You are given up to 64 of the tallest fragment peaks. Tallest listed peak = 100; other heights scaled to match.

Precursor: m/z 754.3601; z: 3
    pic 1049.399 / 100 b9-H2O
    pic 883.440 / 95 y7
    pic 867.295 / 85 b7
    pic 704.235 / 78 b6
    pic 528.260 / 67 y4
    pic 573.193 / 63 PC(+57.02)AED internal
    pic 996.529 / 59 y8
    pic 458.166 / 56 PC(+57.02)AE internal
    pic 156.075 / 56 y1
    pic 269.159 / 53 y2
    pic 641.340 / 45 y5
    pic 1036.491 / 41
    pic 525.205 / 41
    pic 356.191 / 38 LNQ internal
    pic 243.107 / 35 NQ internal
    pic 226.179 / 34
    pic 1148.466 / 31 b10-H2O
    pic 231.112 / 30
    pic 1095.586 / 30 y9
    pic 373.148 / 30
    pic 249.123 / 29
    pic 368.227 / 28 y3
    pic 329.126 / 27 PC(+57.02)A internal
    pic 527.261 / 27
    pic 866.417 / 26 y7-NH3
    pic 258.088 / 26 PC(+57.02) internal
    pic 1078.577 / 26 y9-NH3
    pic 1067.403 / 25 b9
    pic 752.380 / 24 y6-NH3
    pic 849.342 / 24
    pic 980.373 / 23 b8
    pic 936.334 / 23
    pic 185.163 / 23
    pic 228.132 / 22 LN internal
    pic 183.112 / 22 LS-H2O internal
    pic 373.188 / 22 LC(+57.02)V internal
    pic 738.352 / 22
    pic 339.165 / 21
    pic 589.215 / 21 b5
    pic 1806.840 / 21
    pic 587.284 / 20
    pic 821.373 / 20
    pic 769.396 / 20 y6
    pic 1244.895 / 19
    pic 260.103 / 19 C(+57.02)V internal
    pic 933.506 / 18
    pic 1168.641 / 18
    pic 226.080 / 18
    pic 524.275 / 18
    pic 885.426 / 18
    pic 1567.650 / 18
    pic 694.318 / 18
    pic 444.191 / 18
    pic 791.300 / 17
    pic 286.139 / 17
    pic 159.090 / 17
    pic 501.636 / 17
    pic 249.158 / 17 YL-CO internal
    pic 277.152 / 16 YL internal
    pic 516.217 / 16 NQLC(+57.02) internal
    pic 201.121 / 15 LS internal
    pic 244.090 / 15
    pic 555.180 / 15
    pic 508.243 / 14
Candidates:
1) MPC(+57.02)AEDYLSVVLNQLC(+57.02)VLH [firm]
PTMs: carbamidomethylation on C3 and carbamidomethylation on C16
Calculated mass: 2260.0690 Da
Precursor mass error: -4.7 ppm
Intensity explained: 65%
Cleavages seen: 14 of 18
Protein: Albumin (ALB, P02768)
Location: 470-488
Measured neutral mass: 2260.058 Da
Cleavage: one end was not made by the enzyme
Order taken from the database: M1-E5

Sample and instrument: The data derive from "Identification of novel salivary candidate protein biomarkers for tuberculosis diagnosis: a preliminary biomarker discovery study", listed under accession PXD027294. The sample was sourced from Homo sapiens. Digestion: trypsin. Note that the data were acquired on Q Exactive with HCD fragmentation.